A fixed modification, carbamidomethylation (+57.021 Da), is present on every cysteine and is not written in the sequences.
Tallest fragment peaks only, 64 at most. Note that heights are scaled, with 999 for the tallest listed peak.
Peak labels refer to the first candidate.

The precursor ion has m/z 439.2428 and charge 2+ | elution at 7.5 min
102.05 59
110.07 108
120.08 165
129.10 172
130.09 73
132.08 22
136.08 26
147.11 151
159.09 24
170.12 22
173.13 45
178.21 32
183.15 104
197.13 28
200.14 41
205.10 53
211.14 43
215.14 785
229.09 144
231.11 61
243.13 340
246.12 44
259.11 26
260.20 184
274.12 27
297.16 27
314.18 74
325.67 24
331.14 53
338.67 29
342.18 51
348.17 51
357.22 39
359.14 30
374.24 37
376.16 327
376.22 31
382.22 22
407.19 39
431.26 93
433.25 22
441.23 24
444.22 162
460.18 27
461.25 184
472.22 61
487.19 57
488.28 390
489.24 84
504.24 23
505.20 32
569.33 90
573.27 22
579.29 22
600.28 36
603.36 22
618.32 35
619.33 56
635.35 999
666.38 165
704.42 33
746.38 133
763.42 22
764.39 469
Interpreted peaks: 147.11: y1, 260.20: y2, 374.24: y3, 431.26: y4, 488.28: y5, 635.35: y6, 764.39: y7, 243.13: b2, 504.24: b5, 129.10: y1-H2O, 130.09: y1-NH3, 357.22: y3-NH3, 618.32: y6-NH3, 746.38: y7-H2O, 600.28: b6-H2O, 215.14: a2, 205.10: internal FG, 229.09: internal GGN, 342.18: internal GGNI, 376.16: internal FGGN, 102.05: Imm-E, 120.08: Imm-F
First choice: IEFGGNIK (99%)
Modified residues: none
Elemental formula: C40H64N10O12
Precursor mass error: +0.6 ppm
Cleavages seen: 7 of 7
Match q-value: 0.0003
Neutral mass: 876.471 Da

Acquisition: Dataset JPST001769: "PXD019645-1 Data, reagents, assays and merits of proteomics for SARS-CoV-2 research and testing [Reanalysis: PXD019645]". Enzyme: trypsin. Acquisition was done on Orbitrap Fusion Lumos.